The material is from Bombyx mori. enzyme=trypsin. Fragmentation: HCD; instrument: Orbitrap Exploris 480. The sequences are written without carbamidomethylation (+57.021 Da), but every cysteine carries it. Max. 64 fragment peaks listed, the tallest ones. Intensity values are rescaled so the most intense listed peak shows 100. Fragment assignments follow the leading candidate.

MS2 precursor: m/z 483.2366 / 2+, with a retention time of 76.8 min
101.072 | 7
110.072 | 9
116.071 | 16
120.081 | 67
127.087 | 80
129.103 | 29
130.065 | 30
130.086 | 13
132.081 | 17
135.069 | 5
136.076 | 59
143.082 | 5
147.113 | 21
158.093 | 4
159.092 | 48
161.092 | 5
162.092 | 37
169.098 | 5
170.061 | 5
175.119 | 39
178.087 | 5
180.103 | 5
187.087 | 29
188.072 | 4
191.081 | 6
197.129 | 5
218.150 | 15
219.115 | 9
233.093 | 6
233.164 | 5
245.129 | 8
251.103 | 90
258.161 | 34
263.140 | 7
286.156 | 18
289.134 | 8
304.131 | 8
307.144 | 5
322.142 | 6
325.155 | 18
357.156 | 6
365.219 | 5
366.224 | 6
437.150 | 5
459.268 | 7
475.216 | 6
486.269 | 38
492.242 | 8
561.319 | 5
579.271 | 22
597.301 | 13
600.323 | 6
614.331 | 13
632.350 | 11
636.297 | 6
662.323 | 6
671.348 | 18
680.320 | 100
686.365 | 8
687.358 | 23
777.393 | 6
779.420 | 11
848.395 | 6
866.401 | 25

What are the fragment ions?
y_1 +R: 175.119
y_3 +WM: 492.242
y_4 +S: 579.271
y_5 +T: 680.320
y_6 +W: 866.401
b_2 +VW: 286.156
y_1-NH3: 158.093
y_2-NH3: 289.134
y_3-NH3: 475.216
y_6-H2O: 848.395
a_2: 258.161
Imm-W: 159.092

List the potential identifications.
VWTSWMR (99%)

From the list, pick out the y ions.
y1, y3, y4, y5 and y6.

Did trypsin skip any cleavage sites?
Count: 0.